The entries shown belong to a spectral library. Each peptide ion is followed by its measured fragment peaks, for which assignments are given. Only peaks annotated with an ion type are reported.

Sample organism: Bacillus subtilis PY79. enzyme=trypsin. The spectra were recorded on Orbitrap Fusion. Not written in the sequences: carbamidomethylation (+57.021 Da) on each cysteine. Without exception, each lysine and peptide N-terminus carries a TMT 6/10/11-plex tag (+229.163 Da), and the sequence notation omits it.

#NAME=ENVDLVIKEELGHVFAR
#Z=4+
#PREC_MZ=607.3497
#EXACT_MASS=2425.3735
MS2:
110.071;0.183 = imm(H)
120.081;0.061 = imm(F)
175.119;0.101 = y1
195.088;0.052 = GH internal
230.171;0.282 = tag ion
294.157;0.033 = GHV internal
343.691;0.033 = y6 2+
359.214;0.073 = b1
393.226;0.155 = y3
471.351;0.055 = IK internal
473.257;0.276 = b2
487.309;0.050 = KE internal
492.294;0.231 = y4
544.331;0.051 = a3
570.420;0.046 = VIK internal
572.326;0.140 = b3
600.394;0.062 = IKE internal
616.353;0.058 = KEE internal
629.354;0.208 = y5
686.375;0.211 = y6
687.354;1.000 = b4
729.437;0.096 = IKEE internal
772.444;0.046 = a5
799.458;0.135 = y7
800.441;0.506 = b5
814.476;0.103 = b10 2+
928.039;0.039 = y14 2+
1012.592;0.038 = b7
1057.547;0.121 = y9
1369.850;0.112 = b8
1414.802;0.442 = y10
1470.897;0.054 = a9
1498.894;0.183 = b9
1509.878;0.048 = y11-H2O
1527.889;0.664 = y11
1740.028;0.197 = y13
Certainty: 99%

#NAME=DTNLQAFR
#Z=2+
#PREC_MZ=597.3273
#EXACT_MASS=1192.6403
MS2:
101.071;0.058 = imm(Q)
112.087;0.040 = imm(R-NH3)
120.081;0.241 = imm(F)
158.093;0.150 = y1-NH3
175.119;0.469 = y1
191.118;0.073 = AF-CO internal
216.098;0.051 = TN internal
219.113;0.041 = AF internal
230.171;0.254 = tag ion
242.150;0.035 = LQ internal
305.162;0.194 = y2-NH3
322.188;0.081 = y2
329.183;0.040 = TNL internal
376.199;0.080 = y3-NH3
393.226;0.092 = y3
418.251;0.057 = a2
446.246;0.227 = b2
504.258;0.045 = y4-NH3
521.285;0.081 = y4
532.294;0.083 = a3
560.290;1.000 = b3
634.369;0.097 = y5
645.379;0.296 = a4
673.374;0.781 = b4
731.387;0.085 = y6-NH3
748.413;0.130 = y6
773.439;0.163 = a5
784.408;0.039 = b5-NH3
801.433;0.750 = b5
844.476;0.075 = a6
849.461;0.985 = y7
855.445;0.088 = b6-NH3
872.471;0.434 = b6
Certainty: 99%

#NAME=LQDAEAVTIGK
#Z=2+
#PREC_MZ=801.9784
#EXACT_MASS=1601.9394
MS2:
201.087;0.028 = AE internal
230.171;1.000 = tag ion
244.093;0.026 = QD internal
272.125;0.031 = AEA internal
315.131;0.026 = QDA internal
315.260;0.220 = a1
343.255;0.329 = b1
376.277;0.229 = y1
387.152;0.029 = DAEA internal
433.299;0.456 = y2
443.319;0.050 = a2
471.314;0.189 = b2
546.383;0.199 = y3
586.342;0.705 = b3
629.383;0.026 = a4
647.431;0.342 = y4
657.379;0.198 = b4
746.499;0.153 = y5
758.427;0.144 = a5
786.422;0.558 = b5
817.537;0.160 = y6
829.463;0.075 = a6
857.458;0.581 = b6
928.538;0.074 = a7
946.579;0.085 = y7
956.527;0.385 = b7
1017.616;0.210 = y8
1039.564;0.198 = b8-H2O
1057.575;0.216 = b8
1132.643;0.094 = y9
1152.648;0.073 = b9-H2O
1227.680;0.032 = b10
1243.675;0.035 = y10-NH3
1260.701;0.085 = y10
Certainty: 99%